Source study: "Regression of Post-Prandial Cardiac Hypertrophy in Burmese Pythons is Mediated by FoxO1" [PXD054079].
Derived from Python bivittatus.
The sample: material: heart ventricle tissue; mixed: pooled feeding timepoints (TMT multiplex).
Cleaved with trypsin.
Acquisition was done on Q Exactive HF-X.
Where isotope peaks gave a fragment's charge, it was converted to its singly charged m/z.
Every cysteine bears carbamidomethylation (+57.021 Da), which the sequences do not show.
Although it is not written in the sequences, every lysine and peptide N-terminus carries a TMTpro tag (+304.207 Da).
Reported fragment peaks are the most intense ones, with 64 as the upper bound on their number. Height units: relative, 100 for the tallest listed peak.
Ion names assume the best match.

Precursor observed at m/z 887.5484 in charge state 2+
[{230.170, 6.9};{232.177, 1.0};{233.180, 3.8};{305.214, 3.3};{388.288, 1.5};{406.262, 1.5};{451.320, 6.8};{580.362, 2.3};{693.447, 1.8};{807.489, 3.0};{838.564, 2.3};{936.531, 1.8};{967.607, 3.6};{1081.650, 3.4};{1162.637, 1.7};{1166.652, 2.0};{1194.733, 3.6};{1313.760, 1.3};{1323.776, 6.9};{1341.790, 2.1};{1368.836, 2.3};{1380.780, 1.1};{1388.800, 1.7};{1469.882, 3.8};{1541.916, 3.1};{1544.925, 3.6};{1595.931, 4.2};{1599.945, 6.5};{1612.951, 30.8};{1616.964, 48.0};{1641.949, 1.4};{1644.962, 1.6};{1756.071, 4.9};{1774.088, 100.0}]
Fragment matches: {"y1": 451.320, "y2": 580.362, "y3": 693.447, "y4": 807.489, "y5": 936.531, "y6": 1368.836, "b1": 406.262, "b2": 838.564, "b3": 967.607, "b4": 1081.650, "b5": 1194.733, "b6": 1323.776, "prec": 1774.088, "intact tag": 305.214}
Ranked matches:
* TKENLEK [90%]
Mods: only the fixed ones | Error: +0.3 ppm | Intensity explained: 52% | Cleavages seen: 6 of 6 | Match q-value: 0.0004